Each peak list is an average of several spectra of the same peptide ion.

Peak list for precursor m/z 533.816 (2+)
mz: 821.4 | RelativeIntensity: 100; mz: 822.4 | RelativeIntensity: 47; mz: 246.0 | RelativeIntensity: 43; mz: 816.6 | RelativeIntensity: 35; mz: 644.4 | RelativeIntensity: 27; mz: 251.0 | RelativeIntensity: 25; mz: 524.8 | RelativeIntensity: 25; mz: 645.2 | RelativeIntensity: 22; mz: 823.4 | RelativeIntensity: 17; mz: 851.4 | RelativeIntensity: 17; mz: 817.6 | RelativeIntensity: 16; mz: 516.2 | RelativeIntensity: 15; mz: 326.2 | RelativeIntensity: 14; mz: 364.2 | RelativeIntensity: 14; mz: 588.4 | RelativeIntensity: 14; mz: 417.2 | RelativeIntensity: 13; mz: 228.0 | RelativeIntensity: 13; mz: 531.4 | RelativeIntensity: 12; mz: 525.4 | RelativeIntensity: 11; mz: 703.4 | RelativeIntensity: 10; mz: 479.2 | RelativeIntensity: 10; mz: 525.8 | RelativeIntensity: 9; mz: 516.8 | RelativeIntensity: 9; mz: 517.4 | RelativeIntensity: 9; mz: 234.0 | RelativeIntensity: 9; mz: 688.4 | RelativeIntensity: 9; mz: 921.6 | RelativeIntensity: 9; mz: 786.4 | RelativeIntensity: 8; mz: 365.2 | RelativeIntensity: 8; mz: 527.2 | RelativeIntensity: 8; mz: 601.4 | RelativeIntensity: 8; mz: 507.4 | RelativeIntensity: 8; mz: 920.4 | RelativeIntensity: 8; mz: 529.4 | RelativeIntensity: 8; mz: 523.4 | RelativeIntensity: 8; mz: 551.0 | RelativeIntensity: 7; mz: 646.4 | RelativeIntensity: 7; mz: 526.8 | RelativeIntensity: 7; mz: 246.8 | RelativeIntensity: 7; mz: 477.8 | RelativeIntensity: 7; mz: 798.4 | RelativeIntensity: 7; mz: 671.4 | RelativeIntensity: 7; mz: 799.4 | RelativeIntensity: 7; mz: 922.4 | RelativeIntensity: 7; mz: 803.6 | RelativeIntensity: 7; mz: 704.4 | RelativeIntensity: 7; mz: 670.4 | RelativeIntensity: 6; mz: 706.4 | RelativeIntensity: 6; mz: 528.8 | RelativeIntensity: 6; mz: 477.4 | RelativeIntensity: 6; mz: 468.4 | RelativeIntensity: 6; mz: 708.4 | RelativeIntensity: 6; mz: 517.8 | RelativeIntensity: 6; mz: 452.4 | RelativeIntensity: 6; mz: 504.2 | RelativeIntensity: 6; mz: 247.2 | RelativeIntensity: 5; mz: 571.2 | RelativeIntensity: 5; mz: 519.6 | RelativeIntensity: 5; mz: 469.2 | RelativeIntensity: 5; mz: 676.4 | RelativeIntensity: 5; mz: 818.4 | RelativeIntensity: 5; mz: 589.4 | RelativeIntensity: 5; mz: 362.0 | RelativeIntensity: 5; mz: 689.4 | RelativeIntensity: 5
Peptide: LHLDKVDVK, 99%
Elemental formula: C48H83N13O14
Calculated mass: 1065.6182 Da
Explained intensity: 49%
Annotated peaks: b7 821.4; b7 13C 822.4; y2 246.0; y7 816.6; b2 251.0; parent-H2O(2+) 524.8; y7 13C 817.6; b3 364.2; y5 588.4; y2-H2O 228.0; y6 703.4; b4 479.2; b6-H2O 688.4; b8 920.4; y7-H2O 798.4; b6 706.4; y8(2+) 477.4

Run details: Sampled organism(s): Danio rerio. MS/MS fragmentation: CID. Fragments were measured at unit resolution, so match them within 0.5 m/z.